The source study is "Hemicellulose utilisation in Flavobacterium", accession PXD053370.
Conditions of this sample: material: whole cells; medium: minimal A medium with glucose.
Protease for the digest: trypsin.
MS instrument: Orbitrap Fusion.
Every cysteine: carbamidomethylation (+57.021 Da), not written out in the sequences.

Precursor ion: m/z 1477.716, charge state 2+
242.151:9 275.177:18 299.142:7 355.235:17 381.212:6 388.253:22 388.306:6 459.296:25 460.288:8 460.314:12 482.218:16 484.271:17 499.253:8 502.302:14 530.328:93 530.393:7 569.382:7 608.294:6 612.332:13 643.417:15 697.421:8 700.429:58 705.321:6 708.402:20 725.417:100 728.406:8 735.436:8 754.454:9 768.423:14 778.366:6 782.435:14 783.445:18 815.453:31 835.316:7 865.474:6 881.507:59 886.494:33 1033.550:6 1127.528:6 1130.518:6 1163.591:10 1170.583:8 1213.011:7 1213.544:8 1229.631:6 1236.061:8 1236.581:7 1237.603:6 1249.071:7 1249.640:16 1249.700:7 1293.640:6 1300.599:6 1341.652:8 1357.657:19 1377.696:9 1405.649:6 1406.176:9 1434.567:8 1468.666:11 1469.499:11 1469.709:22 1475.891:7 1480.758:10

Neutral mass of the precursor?
A neutral mass of 2953.417 Da follows from (m/z − 1.00728) × 2.

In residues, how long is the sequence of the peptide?
The peptide is 27 residues long.

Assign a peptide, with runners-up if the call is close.
  LQLEQLGVCEFMEQSEFADGIAALAGK [very high]

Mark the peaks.
mz,ion
388.253,y4
459.296,y5
530.328,y6
643.417,y7
700.429,y8
815.453,y9
886.494,y10
1033.550,y11
1249.640,y13
1377.696,y14
1236.061,y23^2+
1300.599,y24^2+
242.151,b2
355.235,b3
484.271,b4
612.332,b5
725.417,b6
782.435,b7
881.507,b8
1170.583,b10
708.402,b6-NH3
697.421,a6

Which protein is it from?
Ketol-acid reductoisomerase (NADP(+)) (ilvC, A0A444VYI4, Flavobacterium anhuiense), residues 12 to 38.

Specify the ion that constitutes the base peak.
At m/z 725.417: b6, corresponding to the first 6 residues (LQLEQL), charge 1+.

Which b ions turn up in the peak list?
b2, b3, b4, b5, b6, b7, b8 and b10.